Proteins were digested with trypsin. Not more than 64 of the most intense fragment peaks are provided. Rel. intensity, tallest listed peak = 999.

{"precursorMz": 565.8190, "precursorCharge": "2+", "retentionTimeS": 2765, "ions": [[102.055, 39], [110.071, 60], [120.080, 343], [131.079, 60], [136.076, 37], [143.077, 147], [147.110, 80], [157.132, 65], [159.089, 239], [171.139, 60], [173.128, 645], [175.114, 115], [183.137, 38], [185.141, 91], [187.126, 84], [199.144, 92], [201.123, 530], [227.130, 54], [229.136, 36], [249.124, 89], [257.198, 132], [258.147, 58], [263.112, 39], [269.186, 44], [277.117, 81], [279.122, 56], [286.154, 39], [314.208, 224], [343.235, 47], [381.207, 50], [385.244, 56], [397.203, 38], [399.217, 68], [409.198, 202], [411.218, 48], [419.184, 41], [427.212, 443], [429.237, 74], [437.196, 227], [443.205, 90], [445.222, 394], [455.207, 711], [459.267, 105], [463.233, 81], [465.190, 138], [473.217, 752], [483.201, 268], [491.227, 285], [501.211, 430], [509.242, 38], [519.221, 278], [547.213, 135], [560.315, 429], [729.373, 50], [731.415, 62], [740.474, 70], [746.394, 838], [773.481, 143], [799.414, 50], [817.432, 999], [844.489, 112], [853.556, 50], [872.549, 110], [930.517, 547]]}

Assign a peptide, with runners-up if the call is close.
SLLAWTNVAR
Probability: 99%

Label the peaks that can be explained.
  159.089 imm(W)
  173.128 a(2)+
  201.123 b(2)+
  314.208 b(3)+
  385.244 b(4)+
  459.267 y(4)+
  473.217 int AWTN
  560.315 y(5)+
  729.373 y(6)-NH3+
  746.394 y(6)+
  799.414 y(7)-H2O+
  817.432 y(7)+
  930.517 y(8)+

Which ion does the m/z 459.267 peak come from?
The annotation at m/z 459.267 is y(4)+, which stands for the last 4 residues (NVAR), charge 1+.

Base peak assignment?
It is y(7)+ at m/z 817.432: the last 7 residues (AWTNVAR), charge 1+.